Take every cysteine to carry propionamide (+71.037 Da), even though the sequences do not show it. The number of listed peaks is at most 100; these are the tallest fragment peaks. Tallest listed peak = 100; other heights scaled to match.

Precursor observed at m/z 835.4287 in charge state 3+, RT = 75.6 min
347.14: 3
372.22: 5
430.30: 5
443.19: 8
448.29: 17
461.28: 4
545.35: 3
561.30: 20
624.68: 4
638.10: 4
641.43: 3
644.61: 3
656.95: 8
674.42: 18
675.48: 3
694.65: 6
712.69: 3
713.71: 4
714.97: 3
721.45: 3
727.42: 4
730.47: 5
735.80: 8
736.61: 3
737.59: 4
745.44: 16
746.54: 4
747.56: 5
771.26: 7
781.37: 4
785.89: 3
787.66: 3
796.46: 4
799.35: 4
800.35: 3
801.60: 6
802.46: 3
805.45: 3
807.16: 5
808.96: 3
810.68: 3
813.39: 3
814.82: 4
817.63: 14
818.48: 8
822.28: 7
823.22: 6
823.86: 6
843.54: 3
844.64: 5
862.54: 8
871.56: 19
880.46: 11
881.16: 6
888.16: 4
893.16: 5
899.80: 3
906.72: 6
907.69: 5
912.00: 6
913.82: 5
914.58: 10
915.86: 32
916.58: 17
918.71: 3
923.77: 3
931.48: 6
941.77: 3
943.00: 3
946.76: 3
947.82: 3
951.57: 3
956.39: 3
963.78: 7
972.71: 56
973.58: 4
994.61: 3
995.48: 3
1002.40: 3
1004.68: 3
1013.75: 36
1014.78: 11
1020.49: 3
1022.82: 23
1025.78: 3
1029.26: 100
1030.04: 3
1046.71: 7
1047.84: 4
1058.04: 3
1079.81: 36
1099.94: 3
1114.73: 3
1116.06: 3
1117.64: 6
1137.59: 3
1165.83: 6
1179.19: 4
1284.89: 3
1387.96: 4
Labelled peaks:
  347.14 y3
  448.29 y4
  561.30 y5
  674.42 y6
  745.44 y7
  844.64 y8
  1046.71 y10
  1117.64 y11
  1022.82 y21²⁺
  1114.73 y23²⁺
  461.28 b4
  880.46 b18²⁺
  915.86 b19²⁺
  972.71 b20²⁺
  1029.26 b21²⁺
  1079.81 b22²⁺
  430.30 y4-H2O
  372.22 b3-H2O
  443.19 b4-H2O
  871.56 b18-H2O²⁺
  1013.75 y21-H2O²⁺ or b10
  675.48 y6 13C
  1047.84 y10 13C
ID: EM[Oxidation]LAPTAAIVGM[Oxidation]GLADSVALITDGR - 0.99
PTMs: oxidation on M2 and oxidation on M12
Elemental formula: C106H182N28O37S2
Calculated mass: 2503.2662 Da
Error: -0.8 ppm
Bonds covered: 10 of 24
Measured neutral mass: 2503.264 Da
Residues whose order the peaks leave open: E1-M2, L3-A4, P5-L14, D16-S17, D23-R25

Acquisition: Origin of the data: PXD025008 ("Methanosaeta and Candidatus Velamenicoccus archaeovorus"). Sample details: run type: fraction series; organism: Methanosaeta and Candidatus Velamenicoccus archaeovorus (enrichment culture); material: cells; medium: methanogenic medium with limonene as carbon source; extract: 10 000 S pellet (10kS cells); fraction: gel slice 02. Digested with trypsin. MS/MS on LTQ Orbitrap Velos, fragmentation by CID. MS2 resolution: low (0.5 m/z tolerance).